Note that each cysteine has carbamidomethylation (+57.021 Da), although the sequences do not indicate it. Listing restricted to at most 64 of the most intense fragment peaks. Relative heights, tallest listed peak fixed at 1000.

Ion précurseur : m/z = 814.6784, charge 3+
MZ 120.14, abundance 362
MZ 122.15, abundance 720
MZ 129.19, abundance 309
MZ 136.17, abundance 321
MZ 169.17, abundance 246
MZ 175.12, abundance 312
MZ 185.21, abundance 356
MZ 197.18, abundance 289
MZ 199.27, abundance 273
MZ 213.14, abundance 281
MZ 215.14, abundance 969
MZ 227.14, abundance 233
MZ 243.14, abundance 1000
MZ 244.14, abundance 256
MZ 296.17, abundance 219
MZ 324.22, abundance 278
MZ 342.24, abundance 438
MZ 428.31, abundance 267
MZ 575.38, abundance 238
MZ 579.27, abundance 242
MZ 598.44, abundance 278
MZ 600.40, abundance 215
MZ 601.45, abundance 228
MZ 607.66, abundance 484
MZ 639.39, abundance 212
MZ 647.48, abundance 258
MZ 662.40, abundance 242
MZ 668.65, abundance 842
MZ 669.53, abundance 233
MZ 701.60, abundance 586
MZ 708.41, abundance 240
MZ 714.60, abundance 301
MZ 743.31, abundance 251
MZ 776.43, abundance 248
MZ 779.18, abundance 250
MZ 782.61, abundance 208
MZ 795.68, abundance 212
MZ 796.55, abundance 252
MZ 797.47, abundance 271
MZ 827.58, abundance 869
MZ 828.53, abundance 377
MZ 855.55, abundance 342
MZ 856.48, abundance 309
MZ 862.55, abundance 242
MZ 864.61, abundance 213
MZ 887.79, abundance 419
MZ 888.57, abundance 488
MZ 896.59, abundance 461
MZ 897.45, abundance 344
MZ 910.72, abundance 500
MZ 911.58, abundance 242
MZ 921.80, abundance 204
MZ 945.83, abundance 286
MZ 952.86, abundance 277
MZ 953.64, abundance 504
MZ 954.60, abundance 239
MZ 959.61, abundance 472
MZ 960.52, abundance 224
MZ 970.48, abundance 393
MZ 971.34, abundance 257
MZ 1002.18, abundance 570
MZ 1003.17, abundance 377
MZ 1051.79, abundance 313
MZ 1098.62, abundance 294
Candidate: ELVLS[Phospho]S[Phospho]PEDLTQDFEEM[Oxidation]KR
Certainty: 0.98
Could also be: -
Elemental formula: C97H158N24O43P2S
Calculated mass: 2441.0111 Da
Error: +0.9 ppm
Backbone bonds with an ion: 13 of 18
Protein: Microtubule-associated protein 1A (MAP1A, P78559)
Residues: 522-540
Taxon: Homo sapiens
Precursor neutral mass: 2441.013 Da
Residues the ladder does not order: E1-L2, L4-S5, D9-L10, E16-K18
Fragment ions: 120.14 = immonium F, 175.12 = y1, 215.14 = a2, 243.14 = b2, 324.22 = b3-H2O, 342.24 = b3, 428.31 = y6^2, 579.27 = y4, 600.40 = y9^2, 607.66 = y14^3, 708.41 = y5, 714.60 = y11^2, 779.18 = y12^2, 827.58 = y13^2, 855.55 = y6, 910.72 = y14^2, 970.48 = y7, 971.34 = y7 iso1, 1002.18 = y16-H3PO4^2, 1098.62 = y8

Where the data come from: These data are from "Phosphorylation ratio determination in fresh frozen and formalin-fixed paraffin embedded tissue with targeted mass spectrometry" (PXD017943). Species sampled: Homo sapiens. Sample details: material: formalin-fixed paraffin-embedded brain tissue; clinical group: normal brain. Run on Orbitrap Fusion Lumos. Low-resolution MS/MS; allow 0.5 m/z on fragment masses.